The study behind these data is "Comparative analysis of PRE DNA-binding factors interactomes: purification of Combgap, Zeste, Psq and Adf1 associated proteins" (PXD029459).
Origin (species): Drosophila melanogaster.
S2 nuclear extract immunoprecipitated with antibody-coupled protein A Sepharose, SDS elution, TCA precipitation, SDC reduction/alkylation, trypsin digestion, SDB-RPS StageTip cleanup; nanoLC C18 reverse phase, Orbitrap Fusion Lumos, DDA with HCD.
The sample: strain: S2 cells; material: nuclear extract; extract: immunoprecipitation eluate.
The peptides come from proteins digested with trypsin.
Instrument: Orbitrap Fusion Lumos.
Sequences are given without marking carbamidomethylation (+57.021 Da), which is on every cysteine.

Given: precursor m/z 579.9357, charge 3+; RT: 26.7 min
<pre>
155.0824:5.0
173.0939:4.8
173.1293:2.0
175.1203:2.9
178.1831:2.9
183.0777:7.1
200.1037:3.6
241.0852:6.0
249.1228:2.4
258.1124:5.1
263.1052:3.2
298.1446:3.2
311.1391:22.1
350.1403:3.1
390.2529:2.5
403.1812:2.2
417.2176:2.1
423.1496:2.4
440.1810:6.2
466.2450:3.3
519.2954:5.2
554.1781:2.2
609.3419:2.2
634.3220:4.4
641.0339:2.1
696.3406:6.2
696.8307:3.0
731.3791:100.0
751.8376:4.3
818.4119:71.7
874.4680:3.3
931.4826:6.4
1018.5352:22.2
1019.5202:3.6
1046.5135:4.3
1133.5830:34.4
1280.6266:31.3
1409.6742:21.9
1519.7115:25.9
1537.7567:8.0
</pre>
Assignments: y1 +R 175.1203; y3 +SK 390.2529; y4 +E 519.2954; y5 +D 634.3220; y6 +P 731.3791; y7 +S 818.4119; y8 +L 931.4826; y8++ 466.2450; y9 +S 1018.5352; y11 +FD 1280.6266; y12 +E 1409.6742; y13 +Q 1537.7567; y12-H2O++ 696.3406; y12-NH3++ 696.8307; y13-H2O 1519.7115; b2-H2O 183.0777; b3-H2O 311.1391; b4-H2O 440.1810; a2 173.0939; int(AQ) 200.1037; int(QE) 258.1124; int(FD) 263.1052; int(FDS) 350.1403
Leading candidate: EAQEFDSLSPDESKR
Confidence: 99%
Runners-up: none close
Calculated mass: 1736.7853 Da
Mass error: -0.0 ppm
Intensity explained: 81%
Bond coverage: 11 of 14
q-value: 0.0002
Protein match: Reticulocalbin-3 (CG9112, Q7K1W8)
Species: Drosophila melanogaster
Order taken from the database: E1-A2, F5-D6, S13-K14